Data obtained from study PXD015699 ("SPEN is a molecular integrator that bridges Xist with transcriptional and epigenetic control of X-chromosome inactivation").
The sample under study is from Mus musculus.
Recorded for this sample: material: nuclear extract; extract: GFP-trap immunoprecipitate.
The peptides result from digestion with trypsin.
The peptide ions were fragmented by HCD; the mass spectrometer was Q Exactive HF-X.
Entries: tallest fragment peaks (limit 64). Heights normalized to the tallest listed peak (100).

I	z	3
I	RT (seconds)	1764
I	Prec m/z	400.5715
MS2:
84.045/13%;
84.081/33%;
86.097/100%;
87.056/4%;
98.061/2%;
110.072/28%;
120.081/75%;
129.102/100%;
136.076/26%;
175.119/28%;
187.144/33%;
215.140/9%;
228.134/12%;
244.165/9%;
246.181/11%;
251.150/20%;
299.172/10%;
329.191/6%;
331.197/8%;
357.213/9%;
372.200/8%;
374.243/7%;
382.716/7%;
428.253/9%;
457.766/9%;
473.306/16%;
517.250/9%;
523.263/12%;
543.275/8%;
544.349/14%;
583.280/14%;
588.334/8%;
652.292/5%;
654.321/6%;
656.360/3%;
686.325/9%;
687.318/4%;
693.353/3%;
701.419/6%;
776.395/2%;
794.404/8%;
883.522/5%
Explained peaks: 246.18 (y(2) +VK), 374.24 (y(3) +Q), 473.31 (y(4) +V), 544.35 (y(5) +A), 883.52 (y(8) +PEL), 543.28 (b(5)), 656.36 (b(6) +L), 129.10 (y(1)-H2O), 357.21 (y(3)-NH3), 299.17 (b(3)-H2O), 84.05 (imm E-H2O), 84.08 (imm K-NH3), 86.10 (imm L/I)
Likeliest peptide: STKPELAVQVK
Match probability: 99%
Formula: C53H94N14O17; Monoisotopic mass: 1198.6921 Da; Mass error: +0.4 ppm; Backbone bonds with an ion: 6 of 10; Species: Mus musculus; Neutral mass: 1198.693 Da; Order not fixed by the main ion series: S1-K3, P4-E5, V10-K11